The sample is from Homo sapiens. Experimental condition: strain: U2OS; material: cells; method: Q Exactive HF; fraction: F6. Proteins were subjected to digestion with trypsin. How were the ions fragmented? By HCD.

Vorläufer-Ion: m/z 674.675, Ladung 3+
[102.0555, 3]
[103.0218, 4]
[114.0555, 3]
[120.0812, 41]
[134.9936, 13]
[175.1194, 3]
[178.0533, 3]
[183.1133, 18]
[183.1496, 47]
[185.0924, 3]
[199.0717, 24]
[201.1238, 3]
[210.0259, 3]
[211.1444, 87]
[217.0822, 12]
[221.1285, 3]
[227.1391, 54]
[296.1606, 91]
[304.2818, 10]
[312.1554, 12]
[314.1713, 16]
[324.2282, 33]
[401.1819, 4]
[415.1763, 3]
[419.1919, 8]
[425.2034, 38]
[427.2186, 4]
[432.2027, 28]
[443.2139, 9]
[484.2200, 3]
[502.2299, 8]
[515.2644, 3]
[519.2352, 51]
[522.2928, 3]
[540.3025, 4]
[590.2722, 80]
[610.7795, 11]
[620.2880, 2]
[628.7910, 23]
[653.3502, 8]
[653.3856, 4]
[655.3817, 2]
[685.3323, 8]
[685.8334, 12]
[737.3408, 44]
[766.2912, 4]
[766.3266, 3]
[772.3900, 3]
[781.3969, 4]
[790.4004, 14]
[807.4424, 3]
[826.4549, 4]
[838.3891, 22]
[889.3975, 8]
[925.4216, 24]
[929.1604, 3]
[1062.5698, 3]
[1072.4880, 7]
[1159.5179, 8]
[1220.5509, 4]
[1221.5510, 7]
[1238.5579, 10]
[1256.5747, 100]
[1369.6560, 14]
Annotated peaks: y1 +R 175.1194; y3 +PC(+57.02) 432.2027; y4 +S 519.2352; y5 +A 590.2722; y6 +F 737.3408; y7 +T 838.3891; y8 +S 925.4216; y9 +F 1072.4880; y10 +S 1159.5179; y11 +P 1256.5747; y11^2 628.7910; y12 +L 1369.6560; y12^2 685.3323; y14^2 +PI 790.4004; b1 +(+42.01)-A 114.0555; b2 +L 227.1391; b3 +S 314.1713; b4 +E 443.2139; b6 +PI 653.3502; y3-17 415.1763; y11-18 1238.5579; y14-18^2 781.3969; b3-18 296.1606; b4-18 425.2034; internal-LS-18 183.1133; internal-PI-28 183.1496; internal-PS 185.0924; internal-SE-18 199.0717; internal-LS 201.1238; internal-PI 211.1444; internal-SE 217.0822; internal-PIL 324.2282; internal-PSFS 419.1919; internal-LSEP 427.2186; internal-PILPSF 655.3817; imm(E) 102.0555; imm(F) 120.0812; y12^2+i 685.8334
What it could be:
- (+42.01)-ALSEPILPSFSTFASPC(+57.02)R (confidence 0.99)
PTMs: acetylation on the N-terminus and carbamidomethylation on C17; Monoisotopic mass: 2020.9928 Da; Matched intensity: 88%; From protein: Krueppel-like factor 2 (KLF2, Q9Y5W3); Position in protein: 2-19; Species: Homo sapiens; Observed mass: 2021.003 Da; Order not fixed by the main ion series: P5-I6, P16-C17